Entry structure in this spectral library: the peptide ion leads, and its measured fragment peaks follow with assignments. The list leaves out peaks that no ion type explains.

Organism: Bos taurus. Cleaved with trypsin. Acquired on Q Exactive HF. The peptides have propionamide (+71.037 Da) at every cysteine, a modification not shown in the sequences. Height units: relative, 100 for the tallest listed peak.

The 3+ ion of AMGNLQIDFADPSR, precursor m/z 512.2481
(120.08,64) immonium F
(175.09,13) a2
(175.12,13) y1
(203.08,14) b2
(229.12,10) int. ID
(242.15,9) int. LQ
(359.20,100) y3
(374.15,19) b4
(474.23,19) y4
(545.27,22) y5
(598.27,15) b6-NH3
(692.33,26) y6
(807.36,21) y7
Assignment confidence: 99%

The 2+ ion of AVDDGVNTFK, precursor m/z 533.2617
(74.06,7) immonium T
(84.08,12) immonium K-NH3
(120.08,12) immonium F
(129.10,25) y1-H2O
(130.09,4) y1-NH3
(143.12,100) a2
(147.11,10) y1
(171.11,35) b2
(286.15,3) b3
(294.18,3) y2
(387.15,3) int. VDDG
(395.23,3) y3
(509.27,6) y4
(590.32,3) y5-H2O
(665.36,9) y6
(780.39,7) y7
(895.41,34) y8
Assignment confidence: 99%

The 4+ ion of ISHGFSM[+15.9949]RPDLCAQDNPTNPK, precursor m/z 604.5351
(244.17,36) y2
(278.66,34) y5++
(295.14,9) int. NPT-H2O
(313.15,11) int. NPT
(320.17,13) b3-H2O
(338.18,18) b3
(459.26,13) y4
(556.31,100) y5
(572.76,34) b10++
(629.31,52) b6
(716.33,49) b12++
(751.84,20) b13++
(785.37,34) y7
(896.41,12) y8-NH3
Assignment confidence: 99%

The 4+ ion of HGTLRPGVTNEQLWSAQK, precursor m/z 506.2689
(147.11,45) y1
(159.09,69) immonium W
(195.09,29) b2
(258.14,34) y2-NH3
(275.17,20) y2
(301.65,21) y5-NH3++
(346.21,41) y3
(409.73,41) b8++
(433.24,68) y4
(451.25,37) b9-H2O++
(460.26,51) b9++
(473.21,19) int. WSAQ
(517.28,93) b10++
(581.80,87) b11++
(619.32,100) y5
(637.32,24) b12-NH3++
(645.83,93) b12++
(702.36,21) b13++
(732.40,48) y6
Assignment confidence: 99%

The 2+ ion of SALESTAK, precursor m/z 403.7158
(60.04,20) a1
(74.06,2) immonium T
(84.08,3) immonium K-NH3
(86.10,62) immonium L/I
(102.06,2) immonium E
(129.10,6) y1-H2O
(130.09,2) y1-NH3
(131.08,100) a2
(141.07,4) b2-H2O
(147.11,10) y1
(157.13,8) int. AL-CO
(159.08,58) b2
(185.13,4) int. AL
(200.14,1) y2-H2O
(201.12,2) y2-NH3
(215.14,7) int. LE-CO
(218.15,9) y2
(243.13,8) int. LE
(254.15,2) b3-H2O
(272.16,4) b3
(315.68,2) y6-H2O++
(319.20,6) y3
(324.68,9) y6++
(388.22,2) y4-H2O
(389.17,2) int. ESTA
(406.23,26) y4
(517.26,8) y5-H2O
(535.27,32) y5
(630.35,2) y6-H2O
(648.35,39) y6
(719.39,3) y7
Assignment confidence: 99%

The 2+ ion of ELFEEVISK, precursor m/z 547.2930
(84.04,11) immonium E-H2O
(84.08,9) immonium K-NH3
(86.10,72) immonium L/I
(102.06,10) a1
(120.08,100) immonium F
(129.10,11) y1-H2O
(147.11,16) y1
(215.14,49) a2
(216.14,7) y2-H2O
(225.12,10) b2-H2O
(229.12,6) int. EV
(234.14,25) y2
(243.13,19) b2
(277.12,13) int. FE
(347.23,19) y3
(358.16,7) int. EEV
(406.16,15) int. FEE
(426.23,9) y7++
(446.30,11) y4
(575.34,26) y5
(704.38,26) y6
(851.45,21) y7
Assignment confidence: 99%